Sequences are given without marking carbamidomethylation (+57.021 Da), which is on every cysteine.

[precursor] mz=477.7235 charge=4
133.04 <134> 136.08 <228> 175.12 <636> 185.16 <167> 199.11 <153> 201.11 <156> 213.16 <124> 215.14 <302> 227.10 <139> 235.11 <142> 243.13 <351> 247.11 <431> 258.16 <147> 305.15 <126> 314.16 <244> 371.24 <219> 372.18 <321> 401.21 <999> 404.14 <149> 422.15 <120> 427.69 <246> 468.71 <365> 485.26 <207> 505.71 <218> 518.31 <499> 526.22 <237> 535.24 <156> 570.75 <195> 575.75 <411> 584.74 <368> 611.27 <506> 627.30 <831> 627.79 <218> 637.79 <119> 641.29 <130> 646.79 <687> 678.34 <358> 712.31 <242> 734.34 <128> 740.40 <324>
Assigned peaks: 175.12 y1, 401.21 y3, 201.11 y3²⁺, 314.16 y5²⁺, 526.22 y9²⁺, 611.27 y11²⁺, 646.79 y12²⁺, 712.31 y13²⁺, 243.13 b2, 372.18 b3, 485.26 b4, 305.15 y5-H2O²⁺, 637.79 y12-H2O²⁺, 215.14 a2, 199.11 PE-CO internal, 227.10 PE internal
First choice: IEELMAAVDASIPEPER, carrying a calcium ion in place of two protons (+37.947 Da) at an undetermined site [probable]
Observed mass: 1906.865 Da

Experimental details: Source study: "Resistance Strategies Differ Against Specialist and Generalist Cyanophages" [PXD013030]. Sample details: organism: Synechococcus; treatment: cyanophage infection. Digest: trypsin. MS/MS on Q Exactive, fragmentation by HCD.